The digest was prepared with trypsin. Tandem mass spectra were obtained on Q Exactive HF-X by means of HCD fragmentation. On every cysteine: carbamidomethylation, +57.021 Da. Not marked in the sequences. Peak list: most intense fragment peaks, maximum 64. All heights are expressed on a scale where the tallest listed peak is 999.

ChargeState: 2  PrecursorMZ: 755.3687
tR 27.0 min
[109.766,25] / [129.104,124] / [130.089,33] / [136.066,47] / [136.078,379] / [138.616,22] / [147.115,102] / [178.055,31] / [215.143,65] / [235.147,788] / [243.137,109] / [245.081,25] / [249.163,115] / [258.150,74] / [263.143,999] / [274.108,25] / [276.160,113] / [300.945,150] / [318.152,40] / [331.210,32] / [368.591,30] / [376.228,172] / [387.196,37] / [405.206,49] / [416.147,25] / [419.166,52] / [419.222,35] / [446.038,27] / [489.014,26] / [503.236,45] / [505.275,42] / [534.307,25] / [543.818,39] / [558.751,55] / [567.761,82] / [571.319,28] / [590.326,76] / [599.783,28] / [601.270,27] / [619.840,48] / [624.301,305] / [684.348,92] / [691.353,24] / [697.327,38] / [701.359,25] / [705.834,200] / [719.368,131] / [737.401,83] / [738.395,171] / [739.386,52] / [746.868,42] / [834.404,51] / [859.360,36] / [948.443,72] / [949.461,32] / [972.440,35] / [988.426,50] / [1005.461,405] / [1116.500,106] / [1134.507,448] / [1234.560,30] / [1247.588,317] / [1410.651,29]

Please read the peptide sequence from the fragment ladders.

The precursor's neutral mass is 1508.723 Da, given m/z 755.3687 and charge 2+.

Beginning at water plus a proton (19.018), read the y ions from the C-terminus:
y1 147.115: +128.097 = K
y2 276.160: +129.045 = E
y3 405.206: +129.046 = E
y5 590.326: +185.120 = a gap that could be G + K
y6 719.368: +129.042 = E
y7 834.404: +115.036 = D
y8 948.443: +114.039 = N
y9 1005.461: +57.018 = G
y10 1134.507: +129.046 = E
y11 1247.588: +113.081 = L/I
y12 1410.651: +163.063 = Y
Last y ion to whole peptide (MH+): 99.08 = V

Beginning at a proton (1.007), read the b ions from the N-terminus:
b2 263.143: +262.136 = a gap that could be V + Y
b3 376.228: +113.085 = L/I
b4 505.275: +129.047 = E

Combined: VYLEGNDE<gap 185.120>EEK. These steps give only the mass of each gap. L is written for L/I.

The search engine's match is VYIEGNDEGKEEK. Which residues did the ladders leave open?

185.120: GK, 185.116 by calculation
The whole peptide comes to 1508.699 Da, against 1508.723 measured.

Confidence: 99%
Peak labels:
y1-H2O	129.104
y1-NH3	130.089
imm(Y)	136.078
y1	147.115
int(IE-CO)	215.143
a2	235.147
int(IE)	243.137
int(DE)	245.081
y2-H2O	258.150
b2	263.143
y2	276.160
b3	376.228
y3-H2O	387.196
y3	405.206
int(EGND)	416.147
y9++	503.236
b4	505.275
y10-H2O++	558.751
y10++	567.761
y5	590.326
y11++	624.301
y12-NH3++	697.327
y6-H2O	701.359
y12++	705.834
y6	719.368
y7	834.404
y8	948.443
y9-NH3	988.426
y9	1005.461
y10-H2O	1116.500
y10	1134.507
y11	1247.588
y12	1410.651